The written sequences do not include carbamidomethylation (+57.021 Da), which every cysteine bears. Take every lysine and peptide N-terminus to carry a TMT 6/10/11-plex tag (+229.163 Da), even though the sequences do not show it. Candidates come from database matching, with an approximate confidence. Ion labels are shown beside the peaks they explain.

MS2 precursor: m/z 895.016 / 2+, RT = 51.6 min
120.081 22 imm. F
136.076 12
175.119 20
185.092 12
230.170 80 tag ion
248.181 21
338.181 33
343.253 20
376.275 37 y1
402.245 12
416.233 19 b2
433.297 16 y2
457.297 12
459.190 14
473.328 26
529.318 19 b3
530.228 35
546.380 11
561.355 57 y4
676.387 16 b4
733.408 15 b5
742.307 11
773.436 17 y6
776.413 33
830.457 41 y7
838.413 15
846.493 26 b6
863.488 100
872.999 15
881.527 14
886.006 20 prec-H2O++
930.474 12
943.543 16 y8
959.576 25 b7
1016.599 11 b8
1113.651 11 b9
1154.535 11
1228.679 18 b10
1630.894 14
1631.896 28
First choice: GELFGLLGPN[Deamidated]GAGK
Probability: 0.80
Lower-ranked matches: GEIFGLLGPN[Deamidated]GAGK [0.20]
Precursor neutral mass: 1788.017 Da

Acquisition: In terms of species, the sample is from Oceanidesulfovibrio marinus. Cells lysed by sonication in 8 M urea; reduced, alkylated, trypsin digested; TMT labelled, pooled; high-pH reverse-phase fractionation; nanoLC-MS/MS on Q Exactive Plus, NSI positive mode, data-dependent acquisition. Sample conditions: run type: fraction series; strain: CS1; material: cells. The digestion used trypsin. How were the spectra acquired? On Q Exactive Plus, using HCD.